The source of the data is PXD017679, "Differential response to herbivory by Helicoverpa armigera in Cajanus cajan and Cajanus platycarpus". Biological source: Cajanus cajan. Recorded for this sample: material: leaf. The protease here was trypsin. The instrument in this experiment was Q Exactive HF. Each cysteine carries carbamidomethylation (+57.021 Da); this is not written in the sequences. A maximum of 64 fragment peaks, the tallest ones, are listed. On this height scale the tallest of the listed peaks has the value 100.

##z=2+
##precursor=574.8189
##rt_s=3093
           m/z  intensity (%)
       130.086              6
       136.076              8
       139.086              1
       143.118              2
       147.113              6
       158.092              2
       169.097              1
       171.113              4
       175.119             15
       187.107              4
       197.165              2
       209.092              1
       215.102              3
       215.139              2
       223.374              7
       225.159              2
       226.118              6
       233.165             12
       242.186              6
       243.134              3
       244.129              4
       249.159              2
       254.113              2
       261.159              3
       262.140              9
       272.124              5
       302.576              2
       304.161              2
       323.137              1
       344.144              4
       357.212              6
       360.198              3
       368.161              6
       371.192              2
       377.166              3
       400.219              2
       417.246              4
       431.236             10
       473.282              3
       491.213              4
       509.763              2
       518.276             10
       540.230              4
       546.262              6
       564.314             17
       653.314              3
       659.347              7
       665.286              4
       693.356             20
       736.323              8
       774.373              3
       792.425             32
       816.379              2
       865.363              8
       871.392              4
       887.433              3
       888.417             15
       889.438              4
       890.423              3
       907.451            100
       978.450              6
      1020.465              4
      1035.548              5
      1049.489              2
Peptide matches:
* LKDVEFIER, very strong, 99%
Calculated mass: 1147.6237 Da
Precursor error: -0.4 ppm
Explained intensity: 61%
Backbone bonds with an ion: 8 of 8
Protein match: Obg-like ATPase 1 (KK1_017023, A0A151T625)
Organism: Cajanus cajan
Observed mass: 1147.623 Da
Order not fixed by the main ion series: none
Fragment annotation: y1-17 (158.092); y1 (175.119); internal-DV-28 (187.107); internal-DV (215.102); internal-IE-28 (215.139); b2-17 (225.159); internal-FI-28 (233.165); b2 (242.186); internal-IE (243.134); internal-KD (244.129); internal-FI (261.159); y2 (304.161); internal-DVE (344.144); b3 (357.212); y3-17 (400.219); y3 (417.246); internal-DVEF (491.213); y8-17^2 (509.763); y8^2 (518.276); y4 (564.314); y5 (693.356); y6 (792.425); y7-18 (889.438); y7-17 (890.423); y7 (907.451); y8 (1035.548)
Probably co-isolated: KGFYLYDDK (2+, m/z 574.79): y1 (147.113); y2 (262.140); y3 (377.166); y4 (540.230); y5 (653.314); y6 (816.379); b7 (887.433); y8 (1020.465)